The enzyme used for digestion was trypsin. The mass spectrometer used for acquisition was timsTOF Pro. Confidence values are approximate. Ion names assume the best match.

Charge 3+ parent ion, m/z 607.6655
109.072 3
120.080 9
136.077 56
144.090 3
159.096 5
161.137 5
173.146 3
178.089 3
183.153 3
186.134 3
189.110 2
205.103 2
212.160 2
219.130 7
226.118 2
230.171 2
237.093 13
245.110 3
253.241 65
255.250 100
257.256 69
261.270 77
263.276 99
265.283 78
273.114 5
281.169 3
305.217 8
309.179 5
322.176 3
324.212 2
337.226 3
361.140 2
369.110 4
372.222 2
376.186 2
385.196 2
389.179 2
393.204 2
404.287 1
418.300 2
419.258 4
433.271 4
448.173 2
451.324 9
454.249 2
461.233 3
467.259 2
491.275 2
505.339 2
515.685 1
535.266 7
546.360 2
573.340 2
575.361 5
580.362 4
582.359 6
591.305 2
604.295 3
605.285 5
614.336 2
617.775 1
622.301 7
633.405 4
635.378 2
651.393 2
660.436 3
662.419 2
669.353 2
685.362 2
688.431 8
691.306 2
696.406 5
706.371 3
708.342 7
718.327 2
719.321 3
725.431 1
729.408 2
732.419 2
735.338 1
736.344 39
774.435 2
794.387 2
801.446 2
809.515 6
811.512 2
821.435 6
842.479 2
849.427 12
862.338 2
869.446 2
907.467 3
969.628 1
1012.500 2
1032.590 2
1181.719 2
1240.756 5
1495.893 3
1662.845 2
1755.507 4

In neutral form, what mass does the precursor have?
1819.975 Da; that is (m/z − 1.00728) times 3.

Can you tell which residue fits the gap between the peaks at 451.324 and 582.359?
The separation is 131.035, consistent with methionine (M) at residue mass 131.040.

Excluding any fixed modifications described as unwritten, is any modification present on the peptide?
Yes: a TMTpro tag on the N-terminus and a TMTpro tag on K10.

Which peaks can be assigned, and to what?
y1 (451.32), y2 (582.36), y3 (696.41), b2 (535.27), b3 (622.30), b4 (736.34), b5 (849.43), b6 (1012.50), b3-H2O (604.30), b4-H2O (718.33), b4-NH3 (719.32), a5 (821.44), Y immonium (136.08), intact tag (305.22)

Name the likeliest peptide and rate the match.
- (tmtpro)-DDSNLYINMK(tmtpro) 99%